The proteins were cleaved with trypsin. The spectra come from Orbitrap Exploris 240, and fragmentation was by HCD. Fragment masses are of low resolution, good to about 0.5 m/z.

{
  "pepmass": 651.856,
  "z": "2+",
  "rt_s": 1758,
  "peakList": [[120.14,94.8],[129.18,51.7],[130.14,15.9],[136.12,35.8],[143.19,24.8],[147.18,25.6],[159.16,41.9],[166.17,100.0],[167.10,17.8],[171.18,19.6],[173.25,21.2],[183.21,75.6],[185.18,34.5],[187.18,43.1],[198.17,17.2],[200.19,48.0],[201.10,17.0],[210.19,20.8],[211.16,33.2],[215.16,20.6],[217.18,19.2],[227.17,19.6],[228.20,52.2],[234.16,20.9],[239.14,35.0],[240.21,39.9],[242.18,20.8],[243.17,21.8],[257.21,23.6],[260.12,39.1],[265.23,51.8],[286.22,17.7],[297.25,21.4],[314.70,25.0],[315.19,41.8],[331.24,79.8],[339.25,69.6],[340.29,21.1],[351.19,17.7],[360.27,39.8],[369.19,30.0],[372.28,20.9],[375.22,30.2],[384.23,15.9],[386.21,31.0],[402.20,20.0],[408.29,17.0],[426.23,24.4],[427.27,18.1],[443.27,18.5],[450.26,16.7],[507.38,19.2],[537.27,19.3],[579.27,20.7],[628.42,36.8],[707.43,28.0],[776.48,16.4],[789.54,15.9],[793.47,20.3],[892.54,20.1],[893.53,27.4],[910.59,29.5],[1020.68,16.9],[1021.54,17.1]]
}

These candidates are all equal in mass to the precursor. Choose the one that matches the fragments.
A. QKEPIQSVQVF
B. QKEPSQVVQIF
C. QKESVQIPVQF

Best fit: A

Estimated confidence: 99%
Assignments: 120.14 immonium F, 166.17 y(1), 239.14 b(2)-H2O, 240.21 b(2)-NH3, 257.21 b(2), 265.23 y(2), 369.19 b(3)-NH3, 375.22 y(3)-H2O, 386.21 b(3), 707.43 y(6), 793.47 b(7)-H2O, 892.54 b(8)-H2O, 893.53 b(8)-NH3, 910.59 b(8), 1020.68 b(9)-H2O, 1021.54 b(9)-NH3